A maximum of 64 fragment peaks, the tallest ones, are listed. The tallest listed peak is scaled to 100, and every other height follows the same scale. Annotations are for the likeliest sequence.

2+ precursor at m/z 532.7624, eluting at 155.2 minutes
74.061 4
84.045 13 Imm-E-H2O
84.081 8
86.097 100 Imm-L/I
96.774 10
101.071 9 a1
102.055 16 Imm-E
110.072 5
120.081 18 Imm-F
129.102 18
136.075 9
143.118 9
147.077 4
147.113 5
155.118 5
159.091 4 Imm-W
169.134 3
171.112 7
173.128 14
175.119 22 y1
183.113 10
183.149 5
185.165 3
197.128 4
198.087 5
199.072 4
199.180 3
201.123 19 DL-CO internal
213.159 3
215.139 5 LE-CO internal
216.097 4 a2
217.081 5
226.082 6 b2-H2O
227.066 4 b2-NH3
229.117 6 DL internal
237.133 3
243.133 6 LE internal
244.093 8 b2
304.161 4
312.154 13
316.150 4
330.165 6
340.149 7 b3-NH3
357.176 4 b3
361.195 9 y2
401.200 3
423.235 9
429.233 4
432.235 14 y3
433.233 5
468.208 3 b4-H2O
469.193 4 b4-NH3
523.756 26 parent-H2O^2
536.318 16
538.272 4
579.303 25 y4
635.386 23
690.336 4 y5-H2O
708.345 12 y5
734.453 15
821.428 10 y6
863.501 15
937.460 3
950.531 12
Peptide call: QDLEFAWR
Chance of being right: 99%
Theoretical neutral mass: 1063.5087 Da | Error: +1.5 ppm | Explained intensity: 56% | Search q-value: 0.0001 | Order not shown by the fragments: Q1-D2

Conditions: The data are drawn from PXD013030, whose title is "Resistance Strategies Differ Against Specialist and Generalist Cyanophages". The sample: organism: Synechococcus; treatment: cyanophage infection. Digestion protease: trypsin. Instrument: Q Exactive; fragmentation: HCD.